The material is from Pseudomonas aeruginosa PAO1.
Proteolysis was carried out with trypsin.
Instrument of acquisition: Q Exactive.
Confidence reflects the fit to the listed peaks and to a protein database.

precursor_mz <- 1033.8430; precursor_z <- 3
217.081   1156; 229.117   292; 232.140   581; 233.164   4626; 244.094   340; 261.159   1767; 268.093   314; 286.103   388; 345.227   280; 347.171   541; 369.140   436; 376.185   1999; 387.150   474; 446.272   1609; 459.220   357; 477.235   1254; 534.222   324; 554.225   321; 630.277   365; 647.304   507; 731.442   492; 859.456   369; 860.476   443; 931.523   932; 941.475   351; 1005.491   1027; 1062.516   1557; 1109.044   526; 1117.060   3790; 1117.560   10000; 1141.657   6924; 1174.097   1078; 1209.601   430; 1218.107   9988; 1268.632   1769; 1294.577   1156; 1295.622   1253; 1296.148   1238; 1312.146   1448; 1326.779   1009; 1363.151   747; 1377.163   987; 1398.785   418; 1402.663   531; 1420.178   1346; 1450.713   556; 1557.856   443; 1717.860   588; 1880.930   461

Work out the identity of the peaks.
232.140,y2 +GR
345.227,y3 +I
446.272,y4 +T
731.442,y7 +ATI
860.476,y8 +E
931.523,y9 +A
1141.657,y11 +PI
1326.779,y13 +GK
1557.856,y15 +C(cam)A
1717.860,y16 +C(cam)
1880.930,y17 +Y
1005.491,y18²⁺ +E
1062.516,y19²⁺ +N
1218.107,y22²⁺ +PTL
1268.632,y23²⁺ +T
1312.146,y24²⁺ +S
1420.178,y26²⁺ +DT
261.159,b2 +FI
376.185,b3 +D
477.235,b4 +T
1209.601,y22-NH3²⁺
459.220,b4-H2O
647.304,b6-H2O
233.164,a2
217.081,internal DT
229.117,internal ID
244.094,internal NE

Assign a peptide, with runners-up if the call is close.
FIDTSTPTLNEYC(cam)C(cam)AGKPIAEATITIGR
Match confidence: firm

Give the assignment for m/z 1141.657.
The annotation at m/z 1141.657 is y11, which stands for the last 11 residues (PIAEATITIGR), charge 1+.